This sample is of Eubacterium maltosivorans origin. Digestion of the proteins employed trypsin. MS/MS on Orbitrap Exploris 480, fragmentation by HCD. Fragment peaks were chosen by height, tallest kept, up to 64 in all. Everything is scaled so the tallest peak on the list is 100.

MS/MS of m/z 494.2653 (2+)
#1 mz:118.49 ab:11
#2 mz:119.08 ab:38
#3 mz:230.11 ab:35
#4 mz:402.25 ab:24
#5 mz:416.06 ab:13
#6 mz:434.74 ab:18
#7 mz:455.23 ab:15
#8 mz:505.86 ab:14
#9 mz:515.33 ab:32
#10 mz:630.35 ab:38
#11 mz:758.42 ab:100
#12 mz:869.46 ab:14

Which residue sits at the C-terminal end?
R, that is, arginine.

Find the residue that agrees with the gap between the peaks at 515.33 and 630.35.
The two peaks differ by 115.02; this matches aspartate (D), residue mass 115.03.

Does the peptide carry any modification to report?
No, none.

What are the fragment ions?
[(230.11, "b2"), (402.25, "y3"), (434.74, "y7-H2O^2"), (515.33, "y4"), (630.35, "y5"), (758.42, "y6")]

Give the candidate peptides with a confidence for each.
#1 TQQDILNR - 0.99